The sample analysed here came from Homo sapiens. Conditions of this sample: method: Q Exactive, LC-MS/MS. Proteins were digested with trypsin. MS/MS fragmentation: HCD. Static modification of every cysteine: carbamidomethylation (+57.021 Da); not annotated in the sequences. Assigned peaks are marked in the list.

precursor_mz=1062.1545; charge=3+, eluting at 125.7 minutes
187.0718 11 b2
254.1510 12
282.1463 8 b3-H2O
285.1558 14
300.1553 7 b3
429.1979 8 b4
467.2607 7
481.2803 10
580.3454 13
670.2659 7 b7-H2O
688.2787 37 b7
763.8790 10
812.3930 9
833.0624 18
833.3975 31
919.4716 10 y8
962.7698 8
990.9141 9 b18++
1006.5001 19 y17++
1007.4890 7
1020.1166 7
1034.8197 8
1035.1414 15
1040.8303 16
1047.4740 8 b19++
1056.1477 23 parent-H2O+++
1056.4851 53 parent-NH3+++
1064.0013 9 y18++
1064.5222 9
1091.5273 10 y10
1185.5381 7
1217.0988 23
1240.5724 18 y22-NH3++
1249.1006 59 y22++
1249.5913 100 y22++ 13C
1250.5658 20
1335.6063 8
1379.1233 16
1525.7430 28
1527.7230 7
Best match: EGIESGDPGTDDGRFYFHLGDAM(+15.99)QRVGNK, 90%
Elemental formula: C135H202N40O48S
Protein: Aspartyl/asparaginyl beta-hydroxylase (ASPH, Q12797)
Residues: 513-541
Organism: Homo sapiens
Order not fixed by the main ion series: E1-G2, S5-D7, P8-D11, G13-H18, G20-D21, A22-K29